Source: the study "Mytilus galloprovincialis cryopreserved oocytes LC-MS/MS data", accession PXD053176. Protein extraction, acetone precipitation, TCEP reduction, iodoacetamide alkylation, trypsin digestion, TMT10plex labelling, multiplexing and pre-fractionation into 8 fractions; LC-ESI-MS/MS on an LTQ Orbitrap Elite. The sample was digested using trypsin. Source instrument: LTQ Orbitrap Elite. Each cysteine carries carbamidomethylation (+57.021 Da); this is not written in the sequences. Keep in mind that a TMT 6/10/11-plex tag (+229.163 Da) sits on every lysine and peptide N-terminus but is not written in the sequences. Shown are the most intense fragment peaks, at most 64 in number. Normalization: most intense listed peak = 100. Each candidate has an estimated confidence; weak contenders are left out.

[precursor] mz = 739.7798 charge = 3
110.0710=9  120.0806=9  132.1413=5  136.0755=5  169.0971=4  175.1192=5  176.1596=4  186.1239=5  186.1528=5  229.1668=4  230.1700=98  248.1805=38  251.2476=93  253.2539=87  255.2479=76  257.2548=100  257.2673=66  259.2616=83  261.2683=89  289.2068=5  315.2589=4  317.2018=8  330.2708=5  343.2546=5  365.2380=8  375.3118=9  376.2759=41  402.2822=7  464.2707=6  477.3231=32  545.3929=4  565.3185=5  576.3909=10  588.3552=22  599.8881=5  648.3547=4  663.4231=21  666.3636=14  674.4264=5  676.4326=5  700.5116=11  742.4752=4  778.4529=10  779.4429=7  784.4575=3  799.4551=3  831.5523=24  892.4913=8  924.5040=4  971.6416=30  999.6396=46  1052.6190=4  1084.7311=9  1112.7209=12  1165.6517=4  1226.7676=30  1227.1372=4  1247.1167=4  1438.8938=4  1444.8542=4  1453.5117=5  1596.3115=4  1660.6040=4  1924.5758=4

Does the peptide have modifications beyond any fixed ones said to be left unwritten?
No.

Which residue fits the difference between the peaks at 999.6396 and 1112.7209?
The distance between the peaks is 113.0813, which fits the residue mass of leucine or isoleucine (L/I), 113.0841.

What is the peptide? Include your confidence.
LKMPAINVNDSVTK
Estimated confidence: 99%

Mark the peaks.
376.2759 is y1 | 477.3231 is y2 | 576.3909 is y3 | 663.4231 is y4 | 778.4529 is y5 | 892.4913 is y6 | 343.2546 is b1 | 700.5116 is b2 | 831.5523 is b3 | 999.6396 is b5 | 1112.7209 is b6 | 1226.7676 is b7 | 315.2589 is a1 | 971.6416 is a5 | 1084.7311 is a6 | 230.1700 is whole tag

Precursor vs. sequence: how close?
The error is +0.2 ppm relative to the theoretical m/z of 739.7796.